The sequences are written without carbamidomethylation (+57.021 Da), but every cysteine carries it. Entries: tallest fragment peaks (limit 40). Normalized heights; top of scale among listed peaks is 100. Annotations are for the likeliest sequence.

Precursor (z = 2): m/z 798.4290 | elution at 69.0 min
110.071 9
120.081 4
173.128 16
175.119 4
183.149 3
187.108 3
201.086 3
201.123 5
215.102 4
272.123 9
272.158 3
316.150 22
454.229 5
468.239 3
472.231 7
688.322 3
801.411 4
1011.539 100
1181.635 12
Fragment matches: 110.071: imm H | 173.128: a2 | 175.119: y1 | 187.108: internal VD-28 | 201.123: b2 | 215.102: internal VD | 272.123: internal DVG | 316.150: b3 | 454.229: b5-18 | 472.231: b5 | 688.322: y6 | 801.411: y7 | 1011.539: y9 | 1181.635: y11
Candidate peptides: {"TVDVGIPILSMHSAR": "firm"}
Mods: none
Elemental formula: C69H118N20O21S
Theoretical neutral mass: 1594.8501 Da
Precursor error: -4.2 ppm
Matched intensity: 93%
Bond coverage: 8 of 14
Precursor neutral mass: 1594.843 Da

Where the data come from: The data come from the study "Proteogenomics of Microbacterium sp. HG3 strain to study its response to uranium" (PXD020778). Sample species: Microbacterium sp. Conditions of this sample: strain: HG3. Protease: trypsin. MS used: Q Exactive HF.